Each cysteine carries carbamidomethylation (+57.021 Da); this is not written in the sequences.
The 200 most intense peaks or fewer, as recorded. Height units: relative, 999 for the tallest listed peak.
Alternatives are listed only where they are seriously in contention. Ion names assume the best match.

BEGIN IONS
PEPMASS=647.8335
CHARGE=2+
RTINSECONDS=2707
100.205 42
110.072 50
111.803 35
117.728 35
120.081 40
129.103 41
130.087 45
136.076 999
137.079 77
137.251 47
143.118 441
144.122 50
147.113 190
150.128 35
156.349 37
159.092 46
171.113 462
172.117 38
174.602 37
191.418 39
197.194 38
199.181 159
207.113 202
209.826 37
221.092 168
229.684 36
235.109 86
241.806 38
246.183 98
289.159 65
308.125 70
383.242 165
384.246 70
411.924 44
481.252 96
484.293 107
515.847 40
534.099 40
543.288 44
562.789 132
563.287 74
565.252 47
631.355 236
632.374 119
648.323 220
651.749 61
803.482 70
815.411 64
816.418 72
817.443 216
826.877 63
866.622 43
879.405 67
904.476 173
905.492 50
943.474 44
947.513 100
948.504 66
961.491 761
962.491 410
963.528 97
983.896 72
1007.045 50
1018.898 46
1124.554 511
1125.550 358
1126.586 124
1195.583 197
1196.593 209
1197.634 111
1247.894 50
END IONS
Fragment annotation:
y1+ +K 147.113
y2+ +V 246.183
y3+ +H 383.242
y4+ +T 484.293
y5+ +F 631.355
y6+ +W 817.443
y7+ +S 904.476
y8+ +G 961.491
y8++ 481.252
y9+ +Y 1124.554
y9++ 562.789
y10+ +A 1195.583
b2+ +VA 171.113
y1-H2O+ 129.103
y1-NH3+ 130.087
y8-H2O+ 943.474
a2+ 143.118
internal AY-CO 207.113
internal YG 221.092
internal AY 235.109
internal YGS 308.125
immonium H 110.072
immonium F 120.081
immonium Y 136.076
immonium W 159.092
immonium Y isotope 137.079
a2+ isotope 144.122
b2+ isotope 172.117
y3+ isotope 384.246
y9++ isotope 563.287
y8+ isotope 962.491
y9+ isotope 1125.550
y10+ isotope 1196.593
Possible sequences:
#1 VAYGSWFTHVK [99%]
Modifications: none; Mass error: +1.4 ppm; From protein: Sulfotransferase 1B1 (SULT1B1, O43704); Location: 168-178

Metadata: The material is from Homo sapiens. The protease here was trypsin. Frag. method: HCD.